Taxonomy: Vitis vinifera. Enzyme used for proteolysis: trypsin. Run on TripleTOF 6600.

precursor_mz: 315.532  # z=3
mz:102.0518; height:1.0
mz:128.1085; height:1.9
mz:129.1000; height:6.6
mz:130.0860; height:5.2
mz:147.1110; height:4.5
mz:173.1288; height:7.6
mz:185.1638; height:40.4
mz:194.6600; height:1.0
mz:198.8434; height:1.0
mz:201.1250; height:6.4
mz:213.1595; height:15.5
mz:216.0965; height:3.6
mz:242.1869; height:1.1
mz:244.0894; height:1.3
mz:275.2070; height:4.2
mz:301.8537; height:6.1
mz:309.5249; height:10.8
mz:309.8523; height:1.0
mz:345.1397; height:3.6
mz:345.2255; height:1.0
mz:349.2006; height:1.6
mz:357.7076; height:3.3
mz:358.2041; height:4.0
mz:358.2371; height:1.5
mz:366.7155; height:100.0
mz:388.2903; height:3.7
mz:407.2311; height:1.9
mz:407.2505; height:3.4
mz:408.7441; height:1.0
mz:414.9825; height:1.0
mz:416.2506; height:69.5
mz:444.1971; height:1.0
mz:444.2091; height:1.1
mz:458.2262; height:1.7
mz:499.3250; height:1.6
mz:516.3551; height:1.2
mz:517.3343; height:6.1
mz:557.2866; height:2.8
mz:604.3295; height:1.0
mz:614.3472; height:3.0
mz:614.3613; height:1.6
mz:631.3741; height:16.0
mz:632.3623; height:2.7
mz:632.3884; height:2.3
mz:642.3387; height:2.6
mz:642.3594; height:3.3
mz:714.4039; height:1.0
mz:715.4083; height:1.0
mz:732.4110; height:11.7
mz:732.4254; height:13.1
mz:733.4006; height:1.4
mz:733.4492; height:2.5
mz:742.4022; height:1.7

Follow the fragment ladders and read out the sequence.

The neutral mass is 943.574 Da for the 3+ precursor at m/z 315.532.

y ions: C-terminus first, starting mass water plus a proton (19.018):
y1 147.1110: +128.0932 = K
y2 275.2070: +128.0960 = K
y3 388.2903: +113.0833 = L/I
y4 517.3343: +129.0440 = E
y5 631.3741: +114.0398 = N
y6 732.4254: +101.0513 = T
Going from the last y ion to the whole peptide (MH+): 212.16 = a gap consistent with L/I + V

Reading from the N-terminal end, the b series starts at a proton (1.007):
b2 213.1595: +212.1522 = a gap consistent with L/I + V
b? 557.2866: +344.1271 = an unread stretch
Step from the last b ion to MH+ less water: 369.28 = an unread stretch

Combined: [212.1522 Da]TNELKK. These steps give only the mass of each gap. L stands for leucine or isoleucine, which have the same mass.

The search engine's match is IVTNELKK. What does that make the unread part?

- IV: calculated 212.152, observed 212.1522
Whole peptide: calculated 943.570 Da, measured 943.574.

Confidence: 99%
Fragment annotation:
  102.0518 imm E
  129.1000 y1-H2O
  130.0860 y1-NH3
  147.1110 y1
  173.1288 internal VT-CO
  185.1638 a2
  201.1250 internal VT
  213.1595 b2
  216.0965 internal TN
  242.1869 internal LK
  244.0894 internal NE
  275.2070 y2
  309.5249 prec-H2O+++
  309.8523 prec-NH3+++
  345.1397 internal TNE
  357.7076 y6-H2O++
  358.2041 y6-NH3++
  366.7155 y6++
  388.2903 y3
  407.2505 y7-H2O++
  416.2506 y7++
  444.2091 internal VTNE
  458.2262 internal TNEL
  499.3250 y4-H2O
  517.3343 y4
  557.2866 b5
  614.3472 y5-NH3
  631.3741 y5
  632.3884 y5 iso1
  714.4039 y6-H2O
  715.4083 y6-NH3
  732.4254 y6